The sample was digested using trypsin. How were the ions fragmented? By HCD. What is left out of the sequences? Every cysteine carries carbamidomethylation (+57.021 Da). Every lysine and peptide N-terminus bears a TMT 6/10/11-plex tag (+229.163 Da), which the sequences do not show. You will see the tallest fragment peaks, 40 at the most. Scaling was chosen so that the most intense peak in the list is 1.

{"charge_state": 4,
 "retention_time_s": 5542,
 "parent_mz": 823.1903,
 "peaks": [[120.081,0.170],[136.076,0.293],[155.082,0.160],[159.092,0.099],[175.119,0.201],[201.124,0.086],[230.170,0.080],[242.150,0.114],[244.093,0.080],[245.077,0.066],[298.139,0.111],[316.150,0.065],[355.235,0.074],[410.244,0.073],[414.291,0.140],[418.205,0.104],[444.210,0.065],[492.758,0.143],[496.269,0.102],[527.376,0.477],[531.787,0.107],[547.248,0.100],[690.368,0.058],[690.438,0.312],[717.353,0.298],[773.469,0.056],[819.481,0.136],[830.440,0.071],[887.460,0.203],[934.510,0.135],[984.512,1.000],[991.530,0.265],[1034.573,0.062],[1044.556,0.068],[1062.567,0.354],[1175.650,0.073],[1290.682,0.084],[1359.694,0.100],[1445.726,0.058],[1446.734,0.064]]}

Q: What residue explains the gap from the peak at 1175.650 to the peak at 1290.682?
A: The match is aspartate (D): gap 115.032, residue mass 115.027.

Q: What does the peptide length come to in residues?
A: Peptide length = 29 residues.

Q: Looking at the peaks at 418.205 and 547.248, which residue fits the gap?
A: Here the gap is 129.043, a match for glutamate (E) with its residue mass of 129.043.

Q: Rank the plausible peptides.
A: LALYEDGALDSLQLLSSSSLPGLGLEQDR
Est. probability: 0.99
Other possibilities: none found

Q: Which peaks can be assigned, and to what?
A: 984.512 y9 | 527.376 b3 | 1062.567 b8 | 690.438 b4 | 717.353 y6 | 136.076 Y immonium | 991.530 b7 | 887.460 y8 | 175.119 y1 | 155.082 internal-PG | 492.758 y9^2 | 414.291 b2 | 819.481 b5 | 934.510 b6 | 242.150 internal-LQ | 298.139 internal-LDS-H2O | 418.205 y3 | 547.248 y4 | 1359.694 b11-H2O | 201.124 internal-SL | 1290.682 b10 | 244.093 internal-QD | 230.170 cleaved tag | 355.235 internal-LQL | 1175.650 b9 | 830.440 y7 | 1044.556 b8-H2O | 245.077 internal-ED | 444.210 internal-DSLQ | 316.150 internal-LDS | 1446.734 y14 iso1 | 1034.573 a8 | 1445.726 y14

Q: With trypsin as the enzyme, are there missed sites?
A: None.

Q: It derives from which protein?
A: Interleukin-1 receptor-associated kinase 1 (IRAK1, P51617), residues 673 to 701.

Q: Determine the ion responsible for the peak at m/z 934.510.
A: The peak at m/z 934.510 is b6: the first 6 residues (LALYED), charge 1+.

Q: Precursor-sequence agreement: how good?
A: By calculation the m/z is 823.1896, which means an error of +0.9 ppm.